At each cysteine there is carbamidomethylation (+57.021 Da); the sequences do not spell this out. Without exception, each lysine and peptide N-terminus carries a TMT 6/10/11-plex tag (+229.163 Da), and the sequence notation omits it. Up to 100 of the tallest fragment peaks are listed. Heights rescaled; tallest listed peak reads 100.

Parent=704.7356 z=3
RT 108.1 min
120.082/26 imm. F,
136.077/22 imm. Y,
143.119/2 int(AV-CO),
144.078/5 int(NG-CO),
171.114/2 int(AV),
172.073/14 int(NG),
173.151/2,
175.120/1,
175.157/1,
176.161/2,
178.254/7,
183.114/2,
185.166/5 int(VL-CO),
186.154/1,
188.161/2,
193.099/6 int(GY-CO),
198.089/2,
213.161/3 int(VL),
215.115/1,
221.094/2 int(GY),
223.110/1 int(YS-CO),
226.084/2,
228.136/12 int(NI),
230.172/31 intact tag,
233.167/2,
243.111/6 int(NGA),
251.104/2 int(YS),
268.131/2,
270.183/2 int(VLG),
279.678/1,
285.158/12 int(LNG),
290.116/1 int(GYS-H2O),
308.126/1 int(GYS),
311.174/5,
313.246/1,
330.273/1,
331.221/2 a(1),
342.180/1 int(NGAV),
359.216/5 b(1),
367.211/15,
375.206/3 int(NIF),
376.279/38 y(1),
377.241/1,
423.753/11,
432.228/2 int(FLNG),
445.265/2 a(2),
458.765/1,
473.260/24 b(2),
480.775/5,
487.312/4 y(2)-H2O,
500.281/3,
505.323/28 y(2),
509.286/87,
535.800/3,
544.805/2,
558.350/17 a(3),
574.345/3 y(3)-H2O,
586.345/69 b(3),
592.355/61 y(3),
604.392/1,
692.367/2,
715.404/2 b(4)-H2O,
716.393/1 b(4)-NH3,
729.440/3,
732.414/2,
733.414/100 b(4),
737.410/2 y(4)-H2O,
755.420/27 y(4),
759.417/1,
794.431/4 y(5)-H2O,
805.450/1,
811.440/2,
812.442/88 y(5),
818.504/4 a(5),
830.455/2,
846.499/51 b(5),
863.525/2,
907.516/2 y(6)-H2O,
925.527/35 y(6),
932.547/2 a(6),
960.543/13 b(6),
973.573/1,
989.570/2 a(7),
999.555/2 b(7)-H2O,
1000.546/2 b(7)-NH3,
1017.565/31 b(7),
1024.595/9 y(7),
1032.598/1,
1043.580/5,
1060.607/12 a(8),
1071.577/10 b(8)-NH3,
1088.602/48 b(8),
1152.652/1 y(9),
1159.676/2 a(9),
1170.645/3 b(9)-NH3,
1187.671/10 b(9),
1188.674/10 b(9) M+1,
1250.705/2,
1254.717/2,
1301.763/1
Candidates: {"ENIFLNGAVLGYSEK": "99%"}
Mods: only the fixed ones
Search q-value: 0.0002
Protein: ABC transporter related (Dhaf_4465, B8FVR6)
Residues: 112-126
Neutral mass: 2111.185 Da
Stretches of unproven order: none
Apparently also in the isolation window: FWEIVEK [z=2] - 604.392 y(3) | 692.367 b(3) | 805.450 b(4) | 1032.598 y(6)

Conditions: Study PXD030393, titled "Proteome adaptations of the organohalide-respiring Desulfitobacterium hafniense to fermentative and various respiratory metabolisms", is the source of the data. Sample source (organism): Desulfitobacterium hafniense DCB-2. The sample: strain: DCB-2; material: cells; extract: OFF-Gel peptide fraction; fraction: 02. Digestion of the proteins employed trypsin. Acquisition details: instrument Orbitrap Fusion Lumos, fragmentation HCD.